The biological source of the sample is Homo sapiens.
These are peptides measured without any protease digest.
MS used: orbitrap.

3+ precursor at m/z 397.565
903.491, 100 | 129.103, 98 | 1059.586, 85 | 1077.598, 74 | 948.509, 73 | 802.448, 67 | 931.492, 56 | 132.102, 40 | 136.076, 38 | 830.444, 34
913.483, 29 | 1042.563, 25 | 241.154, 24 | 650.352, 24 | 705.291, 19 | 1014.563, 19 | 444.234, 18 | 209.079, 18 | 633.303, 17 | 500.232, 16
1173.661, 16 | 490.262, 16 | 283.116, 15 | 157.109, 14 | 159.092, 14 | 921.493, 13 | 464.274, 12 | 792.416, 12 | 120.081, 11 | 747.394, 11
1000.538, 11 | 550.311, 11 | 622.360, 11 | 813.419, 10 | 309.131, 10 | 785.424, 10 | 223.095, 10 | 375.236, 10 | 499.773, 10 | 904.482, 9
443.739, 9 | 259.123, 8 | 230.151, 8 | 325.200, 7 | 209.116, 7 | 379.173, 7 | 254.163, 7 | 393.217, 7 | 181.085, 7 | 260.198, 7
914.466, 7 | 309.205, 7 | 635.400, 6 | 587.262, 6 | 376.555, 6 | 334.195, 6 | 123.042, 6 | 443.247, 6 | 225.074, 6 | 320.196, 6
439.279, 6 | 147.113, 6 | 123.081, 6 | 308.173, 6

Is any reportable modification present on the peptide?
No, nothing to report.

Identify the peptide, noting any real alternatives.
RPARWYTKL
Confidence: confident, 99%
Alternatives: nothing close

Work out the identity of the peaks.
132.102: y1+, 260.198: y2+, 254.163: b2+, 325.200: b3+, 241.154: b4++, 334.195: b5++, 830.444: b6+, 931.492: b7+, 1059.586: b8+, 308.173: b3-NH3+, 464.274: b4-NH3+, 650.352: b5-NH3+, 813.419: b6-NH3+, 913.483: b7-H2O+, 914.466: b7-NH3+, 1042.563: b8-NH3+, 802.448: a6+, 393.217: int(YTK), 136.076: Imm-Y, 159.092: Imm-W

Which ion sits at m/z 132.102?
m/z 132.102, ion y1+, the last residue (L), charge 1+.

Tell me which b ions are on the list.
b2, b3, b4, b5, b6, b7 and b8.

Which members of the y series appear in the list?
y1 and y2.